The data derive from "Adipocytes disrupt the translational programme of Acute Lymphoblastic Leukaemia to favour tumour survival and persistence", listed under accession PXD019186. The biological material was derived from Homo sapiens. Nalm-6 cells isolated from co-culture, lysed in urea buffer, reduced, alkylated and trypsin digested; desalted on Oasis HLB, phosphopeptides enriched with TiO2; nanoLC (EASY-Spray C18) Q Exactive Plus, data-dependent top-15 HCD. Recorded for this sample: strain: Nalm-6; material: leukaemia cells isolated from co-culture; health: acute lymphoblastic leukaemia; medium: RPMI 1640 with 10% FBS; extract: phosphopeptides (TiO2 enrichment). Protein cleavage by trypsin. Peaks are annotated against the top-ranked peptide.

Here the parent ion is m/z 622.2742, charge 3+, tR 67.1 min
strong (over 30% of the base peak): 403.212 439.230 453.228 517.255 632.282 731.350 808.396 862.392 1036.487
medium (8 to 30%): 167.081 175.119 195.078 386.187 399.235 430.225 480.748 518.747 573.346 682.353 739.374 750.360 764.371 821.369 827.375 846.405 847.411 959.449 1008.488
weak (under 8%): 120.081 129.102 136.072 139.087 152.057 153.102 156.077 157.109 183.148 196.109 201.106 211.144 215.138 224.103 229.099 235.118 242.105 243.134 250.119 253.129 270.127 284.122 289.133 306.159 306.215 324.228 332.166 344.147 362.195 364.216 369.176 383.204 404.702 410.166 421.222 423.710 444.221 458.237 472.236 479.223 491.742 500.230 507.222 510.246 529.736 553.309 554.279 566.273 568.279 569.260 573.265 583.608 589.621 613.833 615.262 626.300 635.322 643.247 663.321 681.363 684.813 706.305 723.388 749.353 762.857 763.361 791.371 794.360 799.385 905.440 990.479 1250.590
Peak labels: 157.11 -> y1-H2O | 175.12 -> y1 | 201.11 -> int. PM-CO | 215.14 -> a2 | 229.10 -> int. PM | 243.13 -> b2 | 284.12 -> int. PGE | 289.13 -> y2-NH3 | 306.16 -> y2 | 383.20 -> int. ERP | 386.19 -> y3-NH3 | 399.24 -> b3 | 403.21 -> y3 | 404.70 -> b8-H3PO4++ | 453.23 -> b9-H3PO4++ | 500.23 -> y4-NH3 | 517.26 -> y4 | 518.75 -> b10-H3PO4++ | 553.31 -> b5 | 568.28 -> b11-H3PO4++ | 589.62 -> parent-H3PO4+++ | 632.28 -> y5 | 682.35 -> b6 | 731.35 -> y6 | 739.37 -> b7 | 762.86 -> y14-H3PO4++ | 808.40 -> b8-H3PO4 | 827.38 -> y15-H3PO4++ | 862.39 -> y7 | 905.44 -> b9-H3PO4 | 959.45 -> y8 | 1036.49 -> b10-H3PO4 | 1250.59 -> b12-H3PO4
Candidates:
* IERPGEGS[Phospho]PMVDNPMR (prob. 0.99)
Modifications: phosphorylation on S8
Elemental formula: C73H122N23O28PS2
Calculated mass: 1863.8009 Da
Precursor mass error: -0.1 ppm
Explained intensity: 58%
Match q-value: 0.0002
Taxon: Homo sapiens
Order taken from the database: I1-E2, P4-G5